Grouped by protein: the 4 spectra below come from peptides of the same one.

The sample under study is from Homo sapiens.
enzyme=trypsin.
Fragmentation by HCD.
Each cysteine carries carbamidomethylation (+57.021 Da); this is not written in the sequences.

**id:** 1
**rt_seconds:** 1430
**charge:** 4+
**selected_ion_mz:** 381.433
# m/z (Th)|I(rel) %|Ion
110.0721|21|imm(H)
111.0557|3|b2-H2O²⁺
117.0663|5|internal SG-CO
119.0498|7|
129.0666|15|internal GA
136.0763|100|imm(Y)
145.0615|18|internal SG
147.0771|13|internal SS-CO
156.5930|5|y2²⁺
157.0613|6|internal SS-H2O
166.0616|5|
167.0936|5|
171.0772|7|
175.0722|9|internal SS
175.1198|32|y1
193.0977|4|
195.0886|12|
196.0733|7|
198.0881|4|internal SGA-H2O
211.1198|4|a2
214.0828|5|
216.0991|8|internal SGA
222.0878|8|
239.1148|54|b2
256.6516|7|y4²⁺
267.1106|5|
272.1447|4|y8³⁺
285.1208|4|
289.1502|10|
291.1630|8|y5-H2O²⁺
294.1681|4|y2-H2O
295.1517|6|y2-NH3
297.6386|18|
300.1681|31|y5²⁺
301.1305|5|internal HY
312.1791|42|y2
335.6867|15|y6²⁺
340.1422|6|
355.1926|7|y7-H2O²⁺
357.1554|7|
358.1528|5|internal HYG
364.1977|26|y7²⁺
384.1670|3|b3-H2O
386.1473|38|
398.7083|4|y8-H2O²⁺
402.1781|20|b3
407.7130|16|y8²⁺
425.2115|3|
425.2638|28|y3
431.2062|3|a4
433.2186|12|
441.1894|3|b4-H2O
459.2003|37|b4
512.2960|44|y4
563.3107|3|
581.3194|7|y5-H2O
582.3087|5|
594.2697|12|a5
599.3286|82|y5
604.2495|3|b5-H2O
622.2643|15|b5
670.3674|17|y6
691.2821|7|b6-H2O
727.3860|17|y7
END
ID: THYGYSSGASSLHR (99%)

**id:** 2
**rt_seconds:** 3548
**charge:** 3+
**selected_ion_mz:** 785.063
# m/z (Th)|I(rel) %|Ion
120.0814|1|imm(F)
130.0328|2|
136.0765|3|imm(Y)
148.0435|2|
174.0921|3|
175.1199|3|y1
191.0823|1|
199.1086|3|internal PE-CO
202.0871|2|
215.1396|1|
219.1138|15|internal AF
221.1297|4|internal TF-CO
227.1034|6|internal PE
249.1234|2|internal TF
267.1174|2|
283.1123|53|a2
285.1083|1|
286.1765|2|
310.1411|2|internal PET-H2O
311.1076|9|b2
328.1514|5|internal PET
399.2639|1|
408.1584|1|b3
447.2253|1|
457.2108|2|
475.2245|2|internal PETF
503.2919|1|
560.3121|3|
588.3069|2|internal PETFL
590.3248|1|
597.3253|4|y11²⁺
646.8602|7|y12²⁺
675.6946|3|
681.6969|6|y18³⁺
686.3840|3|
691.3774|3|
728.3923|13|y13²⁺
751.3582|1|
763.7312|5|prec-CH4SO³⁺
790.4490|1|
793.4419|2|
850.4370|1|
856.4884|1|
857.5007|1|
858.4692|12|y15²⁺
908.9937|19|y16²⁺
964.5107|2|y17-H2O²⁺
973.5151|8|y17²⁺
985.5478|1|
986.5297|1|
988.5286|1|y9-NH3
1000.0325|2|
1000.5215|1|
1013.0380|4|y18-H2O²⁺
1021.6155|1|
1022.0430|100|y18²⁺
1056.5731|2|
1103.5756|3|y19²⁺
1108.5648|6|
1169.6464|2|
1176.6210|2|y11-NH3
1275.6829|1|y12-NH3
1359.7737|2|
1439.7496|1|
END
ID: M[+15.9949]YPETFLYVTSSAGIRQAFR (99%)

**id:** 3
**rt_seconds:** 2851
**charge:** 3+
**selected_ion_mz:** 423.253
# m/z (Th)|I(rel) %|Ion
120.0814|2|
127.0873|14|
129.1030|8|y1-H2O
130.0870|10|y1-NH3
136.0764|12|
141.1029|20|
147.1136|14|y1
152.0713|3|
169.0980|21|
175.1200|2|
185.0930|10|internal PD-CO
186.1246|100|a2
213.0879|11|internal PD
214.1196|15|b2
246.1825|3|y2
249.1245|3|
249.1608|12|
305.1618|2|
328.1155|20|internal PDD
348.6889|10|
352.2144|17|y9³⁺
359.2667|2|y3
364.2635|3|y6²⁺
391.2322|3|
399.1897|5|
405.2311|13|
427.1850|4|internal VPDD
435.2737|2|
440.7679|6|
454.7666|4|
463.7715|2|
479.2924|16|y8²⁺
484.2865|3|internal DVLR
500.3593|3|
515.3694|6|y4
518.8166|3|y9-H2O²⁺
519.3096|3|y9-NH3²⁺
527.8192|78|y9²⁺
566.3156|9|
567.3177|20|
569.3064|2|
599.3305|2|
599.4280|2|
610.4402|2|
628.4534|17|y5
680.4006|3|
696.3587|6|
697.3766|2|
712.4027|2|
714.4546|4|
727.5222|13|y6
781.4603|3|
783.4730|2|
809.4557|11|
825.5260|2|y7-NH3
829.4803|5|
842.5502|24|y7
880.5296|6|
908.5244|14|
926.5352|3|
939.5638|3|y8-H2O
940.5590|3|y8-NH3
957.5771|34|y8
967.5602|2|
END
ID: NVPDDVLRLVK (99%)

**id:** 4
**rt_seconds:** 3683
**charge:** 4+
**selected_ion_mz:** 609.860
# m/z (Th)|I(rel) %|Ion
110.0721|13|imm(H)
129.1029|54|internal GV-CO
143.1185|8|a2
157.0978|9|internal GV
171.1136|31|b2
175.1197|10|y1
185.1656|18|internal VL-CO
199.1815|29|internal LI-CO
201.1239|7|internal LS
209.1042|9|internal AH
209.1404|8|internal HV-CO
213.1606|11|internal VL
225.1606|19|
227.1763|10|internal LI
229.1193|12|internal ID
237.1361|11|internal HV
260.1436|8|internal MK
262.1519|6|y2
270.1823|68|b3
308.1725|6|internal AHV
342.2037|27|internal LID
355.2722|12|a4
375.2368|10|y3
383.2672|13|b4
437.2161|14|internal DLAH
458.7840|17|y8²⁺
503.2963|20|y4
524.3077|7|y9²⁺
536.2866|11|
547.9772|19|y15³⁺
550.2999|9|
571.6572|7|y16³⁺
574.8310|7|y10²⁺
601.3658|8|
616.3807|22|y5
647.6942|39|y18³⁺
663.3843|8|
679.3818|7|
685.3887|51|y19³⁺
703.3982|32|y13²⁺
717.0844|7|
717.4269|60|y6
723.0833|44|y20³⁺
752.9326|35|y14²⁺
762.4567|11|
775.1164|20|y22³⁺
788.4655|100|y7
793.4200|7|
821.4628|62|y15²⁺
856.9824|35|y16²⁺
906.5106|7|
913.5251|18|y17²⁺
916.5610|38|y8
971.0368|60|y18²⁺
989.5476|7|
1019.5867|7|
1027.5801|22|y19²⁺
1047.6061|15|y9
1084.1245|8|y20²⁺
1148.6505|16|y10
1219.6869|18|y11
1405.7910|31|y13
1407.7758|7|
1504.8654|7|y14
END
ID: LGVLIDLAHVSVATMKATLQLSR (99%)

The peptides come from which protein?
Dipeptidase 1 (DPEP1, P16444).

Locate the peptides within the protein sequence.
MYPETFLYVTSSAGIRQAFR (111-130), LGVLIDLAHVSVATMKATLQLSR (206-228), NVPDDVLRLVK (247-257), THYGYSSGASSLHR (379-392).

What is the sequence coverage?
68 of 411 residues (17%).